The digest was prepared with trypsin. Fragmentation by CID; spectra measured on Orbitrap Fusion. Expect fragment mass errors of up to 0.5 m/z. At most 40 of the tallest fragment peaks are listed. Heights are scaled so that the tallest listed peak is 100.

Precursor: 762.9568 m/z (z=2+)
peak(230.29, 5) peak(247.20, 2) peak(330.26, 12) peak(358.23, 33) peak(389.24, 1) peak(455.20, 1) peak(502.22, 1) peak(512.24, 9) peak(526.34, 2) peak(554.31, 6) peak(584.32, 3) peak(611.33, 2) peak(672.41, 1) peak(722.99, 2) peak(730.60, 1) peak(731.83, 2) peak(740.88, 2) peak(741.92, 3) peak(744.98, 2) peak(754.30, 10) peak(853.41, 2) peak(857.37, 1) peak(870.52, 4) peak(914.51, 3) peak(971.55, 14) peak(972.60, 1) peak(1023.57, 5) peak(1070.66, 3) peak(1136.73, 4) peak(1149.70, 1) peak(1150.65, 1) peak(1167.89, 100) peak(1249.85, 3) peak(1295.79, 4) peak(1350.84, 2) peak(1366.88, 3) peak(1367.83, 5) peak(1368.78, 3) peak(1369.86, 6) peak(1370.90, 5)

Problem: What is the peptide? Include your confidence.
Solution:
#1 (tmt)-QPVGGGQK(ac)LLTR (99%)

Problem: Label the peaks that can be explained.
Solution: y11+ at 1167.89 | b1+ at 358.23 | y9+ at 971.55 | a1+ at 330.26 | b8++ at 512.24 | b3+ at 554.31 | b8+ at 1023.57 | b9+ at 1136.73 | y8+ at 914.51 | y11++ at 584.32 | y10+ at 1070.66 | b10+ at 1249.85 | b7+ at 853.41 | b4+ at 611.33 | b11+ at 1350.84 | a3+ at 526.34 | y5+ at 672.41 | y11-H2O+ at 1149.70 | y9+ 13C at 972.60 | y3+ at 389.24

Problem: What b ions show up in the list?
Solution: b1, b3, b4, b7, b8, b9, b10 and b11.